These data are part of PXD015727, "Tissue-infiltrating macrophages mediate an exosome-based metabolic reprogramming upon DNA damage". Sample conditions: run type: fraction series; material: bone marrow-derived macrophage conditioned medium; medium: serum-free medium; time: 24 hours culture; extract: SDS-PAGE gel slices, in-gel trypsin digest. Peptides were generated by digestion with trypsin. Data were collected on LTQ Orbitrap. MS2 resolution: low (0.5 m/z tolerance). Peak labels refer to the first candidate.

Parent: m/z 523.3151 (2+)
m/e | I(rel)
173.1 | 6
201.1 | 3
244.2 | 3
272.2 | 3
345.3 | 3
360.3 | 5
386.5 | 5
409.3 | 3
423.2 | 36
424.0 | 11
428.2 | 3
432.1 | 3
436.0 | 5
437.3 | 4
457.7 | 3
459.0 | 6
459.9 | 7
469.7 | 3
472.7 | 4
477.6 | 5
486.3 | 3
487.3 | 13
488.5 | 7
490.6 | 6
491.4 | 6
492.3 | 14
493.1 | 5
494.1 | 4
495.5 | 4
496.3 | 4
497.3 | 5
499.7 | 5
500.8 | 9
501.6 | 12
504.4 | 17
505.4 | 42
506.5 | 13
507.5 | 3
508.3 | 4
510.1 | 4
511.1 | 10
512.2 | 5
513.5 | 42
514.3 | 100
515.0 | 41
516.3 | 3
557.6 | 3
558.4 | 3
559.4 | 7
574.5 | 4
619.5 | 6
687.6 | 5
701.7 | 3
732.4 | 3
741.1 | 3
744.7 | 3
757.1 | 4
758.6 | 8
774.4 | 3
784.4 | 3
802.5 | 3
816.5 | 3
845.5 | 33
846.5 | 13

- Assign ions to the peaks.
  244.2: y2 +PK
345.3: y3 +T
574.5: y5 +KT
758.6: y7 +AL
845.5: y8 +S
423.2: y8²⁺
201.1: b2 +TV
802.5: b8
428.2: y4-H2O
784.4: b8-H2O
173.1: a2
514.3: precursor-H2O²⁺
846.5: y8 iso1

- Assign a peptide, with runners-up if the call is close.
  TVSALKTTPK (fairly high, 95%)

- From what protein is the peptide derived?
  Xanthine dehydrogenase/oxidase (Xdh, Q00519), residues 465 to 474.